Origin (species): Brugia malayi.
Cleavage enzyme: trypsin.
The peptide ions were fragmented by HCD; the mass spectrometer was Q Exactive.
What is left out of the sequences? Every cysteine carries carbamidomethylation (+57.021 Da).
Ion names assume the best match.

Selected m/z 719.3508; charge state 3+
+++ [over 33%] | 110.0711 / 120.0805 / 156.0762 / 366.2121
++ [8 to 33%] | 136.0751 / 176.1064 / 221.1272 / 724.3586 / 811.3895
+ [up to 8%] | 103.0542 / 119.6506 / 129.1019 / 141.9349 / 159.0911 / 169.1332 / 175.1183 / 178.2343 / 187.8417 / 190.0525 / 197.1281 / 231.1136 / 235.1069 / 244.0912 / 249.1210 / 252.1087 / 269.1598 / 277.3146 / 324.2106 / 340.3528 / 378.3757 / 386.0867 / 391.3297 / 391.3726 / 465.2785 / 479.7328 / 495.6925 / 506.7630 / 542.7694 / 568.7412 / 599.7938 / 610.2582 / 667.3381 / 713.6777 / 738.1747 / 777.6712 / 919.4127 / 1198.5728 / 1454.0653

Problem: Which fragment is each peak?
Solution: 156.0762 y1 +H | 269.1598 y2 +L | 366.2121 y3 +P | 465.2785 y4 +V | 667.3381 y6 +SD | 724.3586 y7 +G | 811.3895 y8 +S | 479.7328 y9²⁺ +F | 249.1210 b2 +FT | 506.7630 b9²⁺ | 1198.5728 b11 +AD | 599.7938 b11²⁺ | 231.1136 b2-H2O | 221.1272 a2 | 713.6777 precursor-NH3³⁺ | 169.1332 internal VP-CO | 197.1281 internal VP | 235.1069 internal FS | 252.1087 internal HN | 110.0711 imm. H | 120.0805 imm. F

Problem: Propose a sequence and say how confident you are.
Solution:
1. FTINLHNTAADFSGSDVPLH	0.99

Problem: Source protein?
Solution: Galectin (Bma-lec-2, A0A0H5S1P8), residues 40 to 59 (shared; other genes: 1).